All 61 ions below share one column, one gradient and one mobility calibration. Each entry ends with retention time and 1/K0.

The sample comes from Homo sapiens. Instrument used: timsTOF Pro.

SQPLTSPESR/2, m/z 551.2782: 22.2 min, 1/K0 0.879
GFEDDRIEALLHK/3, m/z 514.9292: 55.9 min, 1/K0 0.809
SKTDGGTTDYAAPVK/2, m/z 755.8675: 24.0 min, 1/K0 0.996
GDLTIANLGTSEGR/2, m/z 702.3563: 52.0 min, 1/K0 0.986
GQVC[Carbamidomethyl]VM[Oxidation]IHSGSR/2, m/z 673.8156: 22.5 min, 1/K0 0.962
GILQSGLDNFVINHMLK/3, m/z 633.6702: 87.5 min, 1/K0 0.917
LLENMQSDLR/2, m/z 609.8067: 47.5 min, 1/K0 0.952
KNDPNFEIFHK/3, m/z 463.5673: 37.0 min, 1/K0 0.774
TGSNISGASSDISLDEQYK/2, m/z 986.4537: 48.7 min, 1/K0 1.133
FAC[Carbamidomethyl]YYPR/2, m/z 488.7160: 35.8 min, 1/K0 0.810
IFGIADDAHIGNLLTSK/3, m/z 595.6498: 77.9 min, 1/K0 0.848
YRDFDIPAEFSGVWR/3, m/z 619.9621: 78.8 min, 1/K0 0.858
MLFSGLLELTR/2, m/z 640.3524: 93.2 min, 1/K0 0.957
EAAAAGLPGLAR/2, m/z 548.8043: 45.3 min, 1/K0 0.878
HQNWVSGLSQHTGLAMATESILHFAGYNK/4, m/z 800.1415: 85.9 min, 1/K0 1.060
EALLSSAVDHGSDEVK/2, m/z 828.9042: 42.4 min, 1/K0 1.109
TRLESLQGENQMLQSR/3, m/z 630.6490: 42.2 min, 1/K0 0.847
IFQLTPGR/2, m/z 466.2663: 45.8 min, 1/K0 0.856
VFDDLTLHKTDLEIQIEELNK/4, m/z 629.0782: 76.5 min, 1/K0 0.901
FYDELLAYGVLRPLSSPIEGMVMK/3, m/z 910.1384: 103.2 min, 1/K0 1.014
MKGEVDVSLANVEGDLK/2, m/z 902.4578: 60.9 min, 1/K0 1.145
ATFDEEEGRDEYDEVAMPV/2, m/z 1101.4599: 67.4 min, 1/K0 1.184
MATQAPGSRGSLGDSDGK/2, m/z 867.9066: 44.9 min, 1/K0 1.085
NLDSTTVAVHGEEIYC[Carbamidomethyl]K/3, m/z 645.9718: 45.5 min, 1/K0 0.927
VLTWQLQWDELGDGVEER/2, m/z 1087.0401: 89.2 min, 1/K0 1.219
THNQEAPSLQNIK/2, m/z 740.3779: 28.5 min, 1/K0 0.991
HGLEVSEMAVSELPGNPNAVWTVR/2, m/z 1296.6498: 79.7 min, 1/K0 1.337
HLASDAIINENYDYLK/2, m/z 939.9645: 59.0 min, 1/K0 1.157
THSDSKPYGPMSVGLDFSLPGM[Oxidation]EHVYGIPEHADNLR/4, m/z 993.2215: 72.7 min, 1/K0 1.097
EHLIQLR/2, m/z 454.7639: 30.1 min, 1/K0 0.832
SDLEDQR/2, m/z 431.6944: 11.3 min, 1/K0 0.765
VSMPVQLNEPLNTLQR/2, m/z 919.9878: 72.2 min, 1/K0 1.140
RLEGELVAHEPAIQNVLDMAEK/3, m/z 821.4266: 72.9 min, 1/K0 0.981
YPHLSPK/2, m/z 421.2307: 21.4 min, 1/K0 0.798
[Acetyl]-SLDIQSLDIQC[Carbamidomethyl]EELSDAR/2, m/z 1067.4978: 87.7 min, 1/K0 1.238
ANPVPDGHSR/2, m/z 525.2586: 8.3 min, 1/K0 0.857
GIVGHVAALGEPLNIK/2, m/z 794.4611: 60.6 min, 1/K0 1.092
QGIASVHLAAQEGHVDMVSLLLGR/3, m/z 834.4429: 81.3 min, 1/K0 1.033
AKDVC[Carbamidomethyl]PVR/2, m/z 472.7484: 2.9 min, 1/K0 0.802
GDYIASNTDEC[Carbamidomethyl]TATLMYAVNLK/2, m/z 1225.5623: 78.8 min, 1/K0 1.318
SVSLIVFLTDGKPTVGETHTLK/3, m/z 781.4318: 73.7 min, 1/K0 1.072
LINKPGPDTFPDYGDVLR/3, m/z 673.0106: 64.7 min, 1/K0 0.911
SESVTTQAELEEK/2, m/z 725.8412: 32.0 min, 1/K0 0.978
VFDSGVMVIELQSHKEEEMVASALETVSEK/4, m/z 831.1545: 101.0 min, 1/K0 0.895
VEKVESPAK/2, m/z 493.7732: 8.0 min, 1/K0 0.824
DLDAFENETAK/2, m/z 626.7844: 45.2 min, 1/K0 0.928
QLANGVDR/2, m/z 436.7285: 16.2 min, 1/K0 0.782
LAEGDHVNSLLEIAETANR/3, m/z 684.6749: 67.0 min, 1/K0 0.875
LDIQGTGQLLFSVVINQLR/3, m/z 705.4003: 110.2 min, 1/K0 0.982
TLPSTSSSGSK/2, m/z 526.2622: 13.6 min, 1/K0 0.850
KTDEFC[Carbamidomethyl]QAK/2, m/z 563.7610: 4.6 min, 1/K0 0.873
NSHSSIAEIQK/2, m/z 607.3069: 17.9 min, 1/K0 0.912
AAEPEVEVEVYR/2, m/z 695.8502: 48.5 min, 1/K0 0.990
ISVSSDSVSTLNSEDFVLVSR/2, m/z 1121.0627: 77.3 min, 1/K0 1.244
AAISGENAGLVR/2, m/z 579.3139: 34.4 min, 1/K0 0.902
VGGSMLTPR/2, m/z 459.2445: 30.5 min, 1/K0 0.808
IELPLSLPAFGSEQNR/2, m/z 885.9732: 89.9 min, 1/K0 1.097
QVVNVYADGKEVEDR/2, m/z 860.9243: 37.3 min, 1/K0 1.101
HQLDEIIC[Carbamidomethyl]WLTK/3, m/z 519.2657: 86.4 min, 1/K0 0.807
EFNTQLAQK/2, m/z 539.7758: 30.6 min, 1/K0 0.880
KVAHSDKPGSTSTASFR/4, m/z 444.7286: 14.1 min, 1/K0 0.817